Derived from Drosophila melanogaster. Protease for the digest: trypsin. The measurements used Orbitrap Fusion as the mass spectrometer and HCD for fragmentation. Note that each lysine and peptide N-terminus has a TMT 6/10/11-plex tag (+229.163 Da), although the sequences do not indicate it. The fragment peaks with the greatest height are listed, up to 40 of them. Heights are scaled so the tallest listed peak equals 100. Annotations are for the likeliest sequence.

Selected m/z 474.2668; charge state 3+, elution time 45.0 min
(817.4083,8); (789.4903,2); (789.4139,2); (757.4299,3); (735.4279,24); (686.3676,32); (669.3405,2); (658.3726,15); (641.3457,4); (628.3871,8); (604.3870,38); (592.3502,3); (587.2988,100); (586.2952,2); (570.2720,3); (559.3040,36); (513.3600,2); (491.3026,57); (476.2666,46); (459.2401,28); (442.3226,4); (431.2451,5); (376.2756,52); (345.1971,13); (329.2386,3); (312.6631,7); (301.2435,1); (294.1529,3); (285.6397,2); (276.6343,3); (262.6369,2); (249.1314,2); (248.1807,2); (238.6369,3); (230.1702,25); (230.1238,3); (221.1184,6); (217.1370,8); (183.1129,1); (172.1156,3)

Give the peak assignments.
y1 +K 376.2756
y2 +D 491.3026
y3 +I 604.3870
y4 +M 735.4279
b1 +D 345.1971
b2 +N 459.2401
b3 +Q 587.2988
b4 +V 686.3676
b5 +M 817.4083
b3-NH3 570.2720
b4-NH3 669.3405
a2 431.2451
a3 559.3040
a4 658.3726
a5 789.4139
cleaved tag 230.1702

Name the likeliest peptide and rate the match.
  DNQVMIDK (prob. 0.99)

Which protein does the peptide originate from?
Bis(5'-nucleosyl)-tetraphosphatase [asymmetrical] (CG31713, Q4V6G5), residues 139 to 146; the same sequence is also encoded elsewhere (other genes: 1).

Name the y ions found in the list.
y1, y2, y3 and y4.

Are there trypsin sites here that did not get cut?
Zero missed sites.